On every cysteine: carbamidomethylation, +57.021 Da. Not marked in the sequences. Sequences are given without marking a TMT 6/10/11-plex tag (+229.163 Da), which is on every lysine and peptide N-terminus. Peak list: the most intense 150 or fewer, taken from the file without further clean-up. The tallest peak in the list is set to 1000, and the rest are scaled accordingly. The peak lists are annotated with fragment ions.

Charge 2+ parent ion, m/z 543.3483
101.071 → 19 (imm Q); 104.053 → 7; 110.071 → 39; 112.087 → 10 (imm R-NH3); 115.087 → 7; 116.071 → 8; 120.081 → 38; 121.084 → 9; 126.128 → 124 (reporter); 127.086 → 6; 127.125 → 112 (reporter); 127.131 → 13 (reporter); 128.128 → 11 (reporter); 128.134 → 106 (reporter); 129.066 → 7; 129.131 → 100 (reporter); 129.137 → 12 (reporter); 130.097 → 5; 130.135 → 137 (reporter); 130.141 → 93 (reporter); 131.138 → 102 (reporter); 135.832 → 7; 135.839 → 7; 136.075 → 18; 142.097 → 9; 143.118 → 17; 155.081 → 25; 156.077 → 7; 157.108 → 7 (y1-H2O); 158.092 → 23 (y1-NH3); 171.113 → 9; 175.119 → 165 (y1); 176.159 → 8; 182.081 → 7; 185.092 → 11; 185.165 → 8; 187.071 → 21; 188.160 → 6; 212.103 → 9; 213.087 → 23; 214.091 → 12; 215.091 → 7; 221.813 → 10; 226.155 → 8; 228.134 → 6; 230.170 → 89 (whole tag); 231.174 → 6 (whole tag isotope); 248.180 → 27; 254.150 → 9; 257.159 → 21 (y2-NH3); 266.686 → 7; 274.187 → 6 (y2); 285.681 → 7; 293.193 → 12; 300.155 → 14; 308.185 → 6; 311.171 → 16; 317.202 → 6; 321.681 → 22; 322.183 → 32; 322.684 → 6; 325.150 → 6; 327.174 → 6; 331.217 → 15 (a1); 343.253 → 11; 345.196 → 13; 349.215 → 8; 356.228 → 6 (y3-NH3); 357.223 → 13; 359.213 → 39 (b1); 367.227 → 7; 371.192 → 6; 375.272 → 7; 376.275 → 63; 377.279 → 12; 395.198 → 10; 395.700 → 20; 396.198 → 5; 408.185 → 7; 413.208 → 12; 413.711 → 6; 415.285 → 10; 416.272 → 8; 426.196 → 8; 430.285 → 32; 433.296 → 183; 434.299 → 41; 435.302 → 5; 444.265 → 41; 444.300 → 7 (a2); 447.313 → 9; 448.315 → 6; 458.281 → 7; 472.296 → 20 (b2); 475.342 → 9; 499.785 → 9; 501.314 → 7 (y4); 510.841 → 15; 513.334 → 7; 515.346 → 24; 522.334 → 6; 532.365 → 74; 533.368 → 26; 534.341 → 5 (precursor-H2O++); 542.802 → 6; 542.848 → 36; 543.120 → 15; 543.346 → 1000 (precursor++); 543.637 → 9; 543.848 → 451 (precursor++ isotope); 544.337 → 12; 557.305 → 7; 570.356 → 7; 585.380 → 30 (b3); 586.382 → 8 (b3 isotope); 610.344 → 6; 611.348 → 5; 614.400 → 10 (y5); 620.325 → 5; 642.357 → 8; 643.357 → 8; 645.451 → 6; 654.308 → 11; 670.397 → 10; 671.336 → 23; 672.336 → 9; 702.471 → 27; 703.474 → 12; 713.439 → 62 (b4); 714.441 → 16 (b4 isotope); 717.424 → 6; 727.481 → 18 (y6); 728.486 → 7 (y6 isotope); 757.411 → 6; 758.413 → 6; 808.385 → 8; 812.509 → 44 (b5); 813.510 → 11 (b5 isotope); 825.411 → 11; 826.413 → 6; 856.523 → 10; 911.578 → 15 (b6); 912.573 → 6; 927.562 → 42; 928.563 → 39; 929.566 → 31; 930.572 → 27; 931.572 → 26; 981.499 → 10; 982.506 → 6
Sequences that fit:
#1 EILQVVR (confidence 99%)
PTMs: only the fixed ones; Formula: C46[13C]4H89N12[15N]O13; Share of listed intensity explained: 63%; Backbone bonds with an ion: 6 of 6; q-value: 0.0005; Observed mass: 1084.682 Da; Order not shown by the fragments: none

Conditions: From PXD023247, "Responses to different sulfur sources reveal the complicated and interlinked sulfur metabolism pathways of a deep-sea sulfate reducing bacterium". Sampled organism(s): Oceanidesulfovibrio marinus. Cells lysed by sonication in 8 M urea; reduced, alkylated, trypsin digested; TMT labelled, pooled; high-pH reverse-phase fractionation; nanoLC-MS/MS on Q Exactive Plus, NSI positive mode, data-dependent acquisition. The sample: run type: fraction series; strain: CS1; material: cells. Digested with trypsin. The measurements used Q Exactive Plus as the mass spectrometer and HCD for fragmentation.